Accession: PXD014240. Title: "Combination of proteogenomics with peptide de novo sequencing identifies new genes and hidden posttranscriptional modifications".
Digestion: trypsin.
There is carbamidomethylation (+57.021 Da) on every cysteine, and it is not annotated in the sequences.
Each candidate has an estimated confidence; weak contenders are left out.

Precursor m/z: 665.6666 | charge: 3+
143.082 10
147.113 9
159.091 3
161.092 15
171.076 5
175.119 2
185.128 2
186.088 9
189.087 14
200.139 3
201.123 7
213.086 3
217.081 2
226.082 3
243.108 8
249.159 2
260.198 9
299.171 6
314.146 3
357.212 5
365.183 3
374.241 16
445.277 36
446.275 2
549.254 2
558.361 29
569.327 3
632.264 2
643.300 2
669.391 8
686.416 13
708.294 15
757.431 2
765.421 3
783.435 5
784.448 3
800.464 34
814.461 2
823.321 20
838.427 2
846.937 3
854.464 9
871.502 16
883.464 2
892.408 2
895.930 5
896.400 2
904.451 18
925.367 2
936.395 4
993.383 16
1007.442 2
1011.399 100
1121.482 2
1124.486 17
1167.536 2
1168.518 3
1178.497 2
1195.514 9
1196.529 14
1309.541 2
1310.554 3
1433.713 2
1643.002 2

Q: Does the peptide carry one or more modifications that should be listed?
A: No reportable modification.

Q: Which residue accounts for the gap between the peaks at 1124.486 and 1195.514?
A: The gap comes to 71.028. The residue that fits is alanine (A), residue mass 71.037.

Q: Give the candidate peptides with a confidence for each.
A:
  STDGDRYTDIANQIANLK, probability 99%

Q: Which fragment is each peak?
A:
mz,ion
147.113,y1
260.198,y2
374.241,y3
445.277,y4
558.361,y5
686.416,y6
800.464,y7
871.502,y8
189.087,b2
632.264,b6
1011.399,b9
1124.486,b10
1195.514,b11
357.212,y3-NH3
669.391,y6-NH3
783.435,y7-NH3
171.076,b2-H2O
993.383,b9-H2O
1178.497,b11-NH3
161.092,a2
1167.536,a11
185.128,internal IA
186.088,internal AN
217.081,internal TD
243.108,internal NQ
299.171,internal IAN
314.146,internal ANQ

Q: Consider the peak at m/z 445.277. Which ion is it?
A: Peak at m/z 445.277, assigned y4: the last 4 residues (ANLK), charge 1+.

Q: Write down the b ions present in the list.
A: b2, b6, b9, b10 and b11.

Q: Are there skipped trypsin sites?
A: The count is 1, after R6.

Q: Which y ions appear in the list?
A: y1, y2, y3, y4, y5, y6, y7 and y8.